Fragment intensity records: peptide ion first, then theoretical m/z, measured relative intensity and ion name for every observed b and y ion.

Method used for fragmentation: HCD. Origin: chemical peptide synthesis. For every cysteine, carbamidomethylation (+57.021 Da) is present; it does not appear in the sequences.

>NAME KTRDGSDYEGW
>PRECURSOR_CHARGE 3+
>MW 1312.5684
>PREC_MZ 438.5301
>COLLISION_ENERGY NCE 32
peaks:
205.097 (999)(y1)  262.119 (426)(y2)  380.683 (510)(b7++)  462.215 (319)(b8++)  526.736 (101)(b9++)
645.331 (82)(b6)  760.358 (884)(b7)  923.422 (169)(b8)

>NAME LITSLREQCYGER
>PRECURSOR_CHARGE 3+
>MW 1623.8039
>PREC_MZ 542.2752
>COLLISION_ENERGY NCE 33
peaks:
175.119 (49)(y1)  181.095 (6)(y3++)  227.175 (72)(b2)  304.162 (3)(y2)  328.223 (5)(b3)
361.183 (11)(y3)  524.246 (20)(y4)  549.243 (12)(y8++)  551.290 (4)(b9++)  605.785 (35)(y9++)
649.301 (102)(y10++)  699.825 (999)(y11++)  756.367 (117)(y12++)  812.336 (8)(y6)  941.378 (6)(y7)

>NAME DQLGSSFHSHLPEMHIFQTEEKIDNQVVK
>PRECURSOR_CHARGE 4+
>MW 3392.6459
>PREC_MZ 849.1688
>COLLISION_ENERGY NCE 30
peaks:
147.113 (96)(y1)  244.093 (999)(b2)  246.181 (99)(y2)  345.250 (31)(y3)  357.177 (95)(b3)
414.198 (14)(b4)  472.282 (36)(y8++)  536.803 (34)(y9++)  548.744 (71)(b10++)  587.351 (124)(y5)
601.325 (15)(y10++)  605.286 (36)(b11++)  651.849 (31)(y11++)  653.672 (12)(y16+++)  702.378 (120)(y6)
718.334 (33)(b13++)  729.037 (115)(y18+++)  766.731 (28)(y19+++)  789.412 (110)(y13++)  815.462 (139)(y7)
841.428 (33)(y21+++)  845.954 (79)(y14++)  852.383 (41)(b15++)  872.390 (17)(b8)  887.115 (32)(y22+++)
914.484 (78)(y15++)  936.441 (45)(b24+++)  943.557 (64)(y8)  965.148 (49)(y24+++)  980.004 (54)(y16++)
982.460 (13)(b17++)  994.159 (51)(y25+++)  1013.166 (261)(y26+++)  1044.525 (13)(y17++)  1046.489 (27)(b18++)
1050.861 (233)(y27+++)  1072.600 (47)(y9)  1093.052 (246)(y18++)  1093.547 (373)(y28+++)  1096.481 (42)(b10)
1149.594 (42)(y19++)  1201.642 (42)(y10)  1209.565 (70)(b11)  1218.123 (37)(y20++)  1226.055 (34)(b21++)
1261.639 (37)(y21++)  1302.690 (64)(y11)  1430.749 (27)(y12)  1577.817 (57)(y13)

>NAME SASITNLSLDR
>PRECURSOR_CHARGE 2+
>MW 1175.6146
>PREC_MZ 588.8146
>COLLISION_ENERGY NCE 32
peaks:
159.076 (272)(b2)  175.119 (159)(y1)  246.108 (281)(b3)  290.146 (49)(y2)  359.193 (25)(b4)
359.198 (25)(y6++)  403.230 (78)(y3)  409.722 (26)(y7++)  460.240 (30)(b5)  466.264 (13)(y8++)
490.262 (400)(y4)  509.780 (5)(y9++)  545.299 (2)(y10++)  574.283 (7)(b6)  603.346 (199)(y5)
687.367 (18)(b7)  717.389 (350)(y6)  774.399 (21)(b8)  818.437 (999)(y7)  931.521 (142)(y8)
1002.510 (3)(b10)  1018.553 (270)(y9)  1089.590 (5)(y10)

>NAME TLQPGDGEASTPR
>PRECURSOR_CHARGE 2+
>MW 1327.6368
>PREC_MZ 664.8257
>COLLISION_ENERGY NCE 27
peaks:
175.119 (5)(y1)  215.139 (194)(b2)  272.172 (45)(y2)  343.198 (188)(b3)  373.219 (24)(y3)
440.250 (4)(b4)  445.204 (4)(y9++)  460.251 (37)(y4)  493.731 (299)(y10++)  531.289 (62)(y5)
557.760 (93)(y11++)  612.299 (4)(b6)  660.331 (12)(y6)  717.353 (74)(y7)  798.363 (3)(b8)
832.380 (15)(y8)  889.401 (37)(y9)  956.432 (2)(b10)  986.454 (999)(y10)  1057.480 (2)(b11)
1114.512 (47)(y11)

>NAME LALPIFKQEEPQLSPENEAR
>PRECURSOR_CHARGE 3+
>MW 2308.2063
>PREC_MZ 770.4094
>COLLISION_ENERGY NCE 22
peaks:
185.128 (319)(b2)  298.213 (261)(b3)  358.172 (126)(y6++)  401.688 (57)(y7++)  570.786 (821)(y10++)
585.332 (75)(b10++)  697.888 (118)(b12++)  715.337 (521)(y6)  754.430 (212)(b13++)  797.946 (192)(b14++)
802.369 (360)(y7)  901.439 (123)(y15++)  910.993 (241)(b16++)  915.453 (182)(y8)  1006.508 (999)(y17++)
1043.512 (110)(y9)  1063.050 (103)(y18++)  1140.564 (138)(y10)  1169.656 (305)(b10)

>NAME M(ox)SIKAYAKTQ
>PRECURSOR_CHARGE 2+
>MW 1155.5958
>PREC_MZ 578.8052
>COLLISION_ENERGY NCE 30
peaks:
147.076 (999)(y1)  235.075 (326)(b2)  248.124 (908)(y2)  348.159 (500)(b3)  376.219 (231)(y3)
405.229 (113)(y7++)  447.256 (173)(y4)  455.247 (57)(b8++)  461.771 (60)(y8++)  476.254 (52)(b4)
505.287 (67)(y9++)  505.771 (375)(b9++)  610.320 (233)(y5)  681.357 (413)(y6)  710.354 (177)(b6)
781.391 (237)(b7)  809.452 (422)(y7)  909.486 (269)(b8)  922.536 (71)(y8)  1009.568 (55)(y9)
1010.534 (158)(b9)

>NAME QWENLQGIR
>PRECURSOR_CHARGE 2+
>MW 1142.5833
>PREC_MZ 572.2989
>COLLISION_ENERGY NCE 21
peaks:
175.119 (429)(y1)  288.203 (95)(y2)  315.145 (200)(b2)  345.224 (999)(y3)  350.709 (18)(y6++)
415.230 (111)(y7++)  444.188 (60)(b3)  473.283 (895)(y4)  508.270 (74)(y8++)  558.231 (21)(b4)
586.367 (345)(y5)  671.315 (61)(b5)  700.410 (595)(y6)  799.373 (24)(b6)  829.453 (720)(y7)
1015.532 (86)(y8)